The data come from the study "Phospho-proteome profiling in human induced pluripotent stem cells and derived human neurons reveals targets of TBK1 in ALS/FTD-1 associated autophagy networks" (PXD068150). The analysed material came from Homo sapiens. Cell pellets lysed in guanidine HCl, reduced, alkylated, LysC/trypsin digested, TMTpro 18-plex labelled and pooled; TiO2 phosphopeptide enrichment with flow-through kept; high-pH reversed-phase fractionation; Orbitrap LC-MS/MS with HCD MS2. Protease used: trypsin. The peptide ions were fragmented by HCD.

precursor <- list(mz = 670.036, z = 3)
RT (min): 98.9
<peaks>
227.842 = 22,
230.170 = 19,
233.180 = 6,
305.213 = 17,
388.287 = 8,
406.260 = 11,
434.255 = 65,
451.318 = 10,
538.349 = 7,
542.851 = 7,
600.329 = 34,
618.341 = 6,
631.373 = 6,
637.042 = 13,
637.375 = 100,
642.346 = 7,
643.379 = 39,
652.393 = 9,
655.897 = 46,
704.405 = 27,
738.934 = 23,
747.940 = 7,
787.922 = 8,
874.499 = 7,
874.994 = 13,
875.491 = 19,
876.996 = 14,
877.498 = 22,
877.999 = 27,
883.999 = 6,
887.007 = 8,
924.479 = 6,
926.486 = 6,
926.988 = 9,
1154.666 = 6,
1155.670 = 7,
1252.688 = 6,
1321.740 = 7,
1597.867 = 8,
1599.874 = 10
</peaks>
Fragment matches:
451.32	y1
538.35	y2
652.39	y3
542.85	y4++
655.90	y6++
787.92	y8++
434.26	b1
738.93	y8-H3PO4++
600.33	b3-H3PO4
406.26	a1
637.38	precursor-H3PO4+++
305.21	intact tag
Peptide matches:
  (tmtpro)-EPS(ph)PEK(tmtpro)NSK(tmtpro) [99%]
Modifications: a TMTpro tag on the N-terminus, phosphorylation on S3, a TMTpro tag on K6 and a TMTpro tag on K9
Elemental formula: C66[13C]21H146N15[15N]6O29P
Theoretical neutral mass: 2007.0860 Da
Share of listed intensity explained: 50%
From protein: Serine/arginine repetitive matrix protein 1 (SRRM1, Q8IYB3)
Location: 258-266
Precursor neutral mass: 2007.086 Da